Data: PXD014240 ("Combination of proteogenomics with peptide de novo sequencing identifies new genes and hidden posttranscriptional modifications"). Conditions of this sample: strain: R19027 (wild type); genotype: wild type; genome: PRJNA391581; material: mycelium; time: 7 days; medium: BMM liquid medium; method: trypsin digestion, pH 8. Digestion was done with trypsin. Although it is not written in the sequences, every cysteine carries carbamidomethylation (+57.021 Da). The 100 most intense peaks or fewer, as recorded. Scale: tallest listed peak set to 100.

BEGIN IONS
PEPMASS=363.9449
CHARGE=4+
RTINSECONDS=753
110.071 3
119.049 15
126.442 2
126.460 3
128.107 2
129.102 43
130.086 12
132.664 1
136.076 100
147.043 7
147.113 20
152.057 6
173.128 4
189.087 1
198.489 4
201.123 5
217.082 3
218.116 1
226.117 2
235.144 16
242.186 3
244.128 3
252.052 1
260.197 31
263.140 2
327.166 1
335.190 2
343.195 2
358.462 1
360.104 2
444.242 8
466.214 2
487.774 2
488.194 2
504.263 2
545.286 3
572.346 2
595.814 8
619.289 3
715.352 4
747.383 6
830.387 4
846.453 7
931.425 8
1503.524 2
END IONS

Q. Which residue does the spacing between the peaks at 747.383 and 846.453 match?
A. gap=99.070; residue=valine (V); residue mass=99.068

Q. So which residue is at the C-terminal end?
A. Lysine, K.

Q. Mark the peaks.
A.
* 147.113 = y1 +K
* 260.197 = y2 +L
* 504.263 = y4 +ED
* 619.289 = y5 +D
* 747.383 = y6 +K
* 846.453 = y7 +V
* 487.774 = y8 2+ +K
* 545.286 = y9 2+ +D
* 595.814 = y10 2+ +T
* 263.140 = b2 +YV
* 129.102 = y1-H2O
* 130.086 = y1-NH3
* 242.186 = y2-H2O
* 244.128 = y4-NH3 2+
* 235.144 = a2
* 173.128 = internal VT-CO
* 189.087 = internal TD-CO
* 201.123 = internal VT
* 217.082 = internal TD
* 343.195 = internal DKV
* 360.104 = internal DED
* 444.242 = internal VTDK
* 488.194 = internal KDED
* 136.076 = immonium Y

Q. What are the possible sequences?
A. YVTDKVKDEDLK
Confidence in the match: very strong, 99%
Alternatives: none

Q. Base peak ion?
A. m/z: 136.076 | Ion: immonium Y | Description: the immonium ion of tyrosine

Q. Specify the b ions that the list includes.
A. b2.